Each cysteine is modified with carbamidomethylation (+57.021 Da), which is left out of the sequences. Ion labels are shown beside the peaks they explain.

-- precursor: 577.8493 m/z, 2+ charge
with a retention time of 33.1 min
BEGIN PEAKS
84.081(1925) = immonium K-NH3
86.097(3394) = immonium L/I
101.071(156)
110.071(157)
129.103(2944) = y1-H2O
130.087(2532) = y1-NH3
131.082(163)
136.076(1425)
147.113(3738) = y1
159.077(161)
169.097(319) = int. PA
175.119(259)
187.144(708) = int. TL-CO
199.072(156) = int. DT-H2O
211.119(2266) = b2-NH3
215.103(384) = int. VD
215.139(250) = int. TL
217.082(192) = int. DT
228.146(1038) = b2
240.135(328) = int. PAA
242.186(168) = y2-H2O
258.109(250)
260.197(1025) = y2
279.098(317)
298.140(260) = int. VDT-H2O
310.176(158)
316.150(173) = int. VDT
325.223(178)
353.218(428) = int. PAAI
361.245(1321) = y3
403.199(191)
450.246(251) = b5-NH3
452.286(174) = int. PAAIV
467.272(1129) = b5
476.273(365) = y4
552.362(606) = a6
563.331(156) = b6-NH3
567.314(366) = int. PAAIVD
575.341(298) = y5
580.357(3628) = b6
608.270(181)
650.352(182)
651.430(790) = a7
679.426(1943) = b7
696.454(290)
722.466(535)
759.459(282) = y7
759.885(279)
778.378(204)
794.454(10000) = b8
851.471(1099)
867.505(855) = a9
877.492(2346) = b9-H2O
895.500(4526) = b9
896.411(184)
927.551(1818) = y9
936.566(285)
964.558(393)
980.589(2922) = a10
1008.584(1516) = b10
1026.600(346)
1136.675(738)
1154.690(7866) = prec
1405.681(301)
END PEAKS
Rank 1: ARPAAIVDTLK, 0.99
Modified residues: none
Elemental formula: C51H91N15O15
Error: +1.9 ppm
Matched intensity: 89%
Bonds covered: 8 of 10
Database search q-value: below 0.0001
Order taken from the database: A1-R2, P3-A4

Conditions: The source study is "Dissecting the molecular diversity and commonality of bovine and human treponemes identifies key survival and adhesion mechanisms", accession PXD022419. Experimental condition: organism: Treponema phagedenis; material: cell pellet. The enzyme used for digestion was trypsin. Source instrument: Q Exactive.